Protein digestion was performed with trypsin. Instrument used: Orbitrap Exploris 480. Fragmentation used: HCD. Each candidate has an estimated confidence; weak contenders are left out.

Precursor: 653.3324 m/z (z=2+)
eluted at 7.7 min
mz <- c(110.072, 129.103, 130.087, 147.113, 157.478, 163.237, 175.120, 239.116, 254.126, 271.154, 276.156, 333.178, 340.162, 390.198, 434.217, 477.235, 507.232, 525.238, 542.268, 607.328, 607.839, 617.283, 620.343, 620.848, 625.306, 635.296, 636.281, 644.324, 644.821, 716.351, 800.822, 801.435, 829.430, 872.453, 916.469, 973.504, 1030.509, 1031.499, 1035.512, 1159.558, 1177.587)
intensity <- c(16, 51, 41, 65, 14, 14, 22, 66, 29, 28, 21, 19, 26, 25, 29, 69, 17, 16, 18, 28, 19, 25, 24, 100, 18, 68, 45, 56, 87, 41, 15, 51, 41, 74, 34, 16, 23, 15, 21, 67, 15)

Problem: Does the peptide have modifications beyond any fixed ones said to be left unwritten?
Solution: No reportable modification.

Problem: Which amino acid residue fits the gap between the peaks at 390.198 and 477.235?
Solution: The observed gap, 87.037, agrees with the residue mass of serine (S), 87.032.

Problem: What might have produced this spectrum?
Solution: NRYPGQISGGEK [99%]

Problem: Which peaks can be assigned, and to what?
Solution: 147.113 y1, 276.156 y2, 333.178 y3, 390.198 y4, 477.235 y5, 872.453 y9, 1035.512 y10, 271.154 b2, 434.217 b3, 716.351 b6, 829.430 b7, 916.469 b8, 973.504 b9, 1030.509 b10, 1159.558 b11, 129.103 y1-H2O, 130.087 y1-NH3, 254.126 b2-NH3, 644.324 parent-H2O++, 644.821 parent-NH3++

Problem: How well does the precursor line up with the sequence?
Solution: A theoretical m/z of 653.3309 puts the error at +2.2 ppm.